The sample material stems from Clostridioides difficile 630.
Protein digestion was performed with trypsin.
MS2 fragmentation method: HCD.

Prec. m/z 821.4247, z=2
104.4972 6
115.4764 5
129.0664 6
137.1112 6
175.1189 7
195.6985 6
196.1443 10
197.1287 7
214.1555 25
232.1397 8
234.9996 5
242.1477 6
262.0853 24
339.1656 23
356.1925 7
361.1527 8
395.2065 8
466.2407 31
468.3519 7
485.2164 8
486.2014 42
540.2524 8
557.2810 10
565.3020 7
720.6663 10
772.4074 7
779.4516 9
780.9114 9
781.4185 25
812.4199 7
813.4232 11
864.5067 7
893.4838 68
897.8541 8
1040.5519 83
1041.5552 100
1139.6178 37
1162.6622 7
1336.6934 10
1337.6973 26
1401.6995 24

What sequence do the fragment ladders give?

Taking the precursor at m/z 821.4247 with its charge of 2+, we get a neutral mass of 1640.835 Da.

y ladder as read from the C-terminus, with water plus a proton (19.018) as the base:
y1 175.1189: +156.1011 = R
y2 232.1397: +57.0208 = G
y3 395.2065: +163.0668 = Y
y4 466.2407: +71.0342 = A
y5 565.3020: +99.0613 = V
y7 779.4516: +214.1496 = maybe L/I + T; order not shown
y? 893.4838: +114.0322 = tentatively N, or G + G
y? 1040.5519: +147.0681 = F
y? 1139.6178: +99.0659 = V
Last y ion to MH+: 502.22 = a gap, not read here

b ladder from the N-terminus, baseline proton = 1.007:
b2 242.1477: +241.1404 = maybe L/I + Q; order not shown
b3 356.1925: +114.0448 = N

Between the cleavages of b 356.1925 and y 1139.6178, by the precursor mass: 147.04 = M(+15.99)

So far the sequence reads <241.1404>NM[Oxidation]VF<114.0322><214.1496>VAYGR, with masses in place of the unread parts.

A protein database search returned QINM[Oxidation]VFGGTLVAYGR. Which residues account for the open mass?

QI accounts for the 241.1404 gap (calc. 241.143).
GG accounts for the 114.0322 gap (calc. 114.043).
TL accounts for the 214.1496 gap (calc. 214.132).
The whole peptide comes to 1640.834 Da, against 1640.835 measured.

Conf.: almost certain, 99%
Fragment assignments: {"175.12": "y1", "232.14": "y2", "395.21": "y3", "466.24": "y4", "565.30": "y5", "779.45": "y7", "893.48": "y9", "1040.55": "y10", "1139.62": "y11", "242.15": "b2", "356.19": "b3", "1336.69": "y13-CH4SO", "339.17": "b3-NH3", "485.22": "b4-H2O", "486.20": "b4-NH3", "214.16": "a2", "812.42": "parent-H2O^2", "262.09": "int. NM[Oxidation]", "361.15": "int. NM[Oxidation]V", "1041.56": "y10 13C"}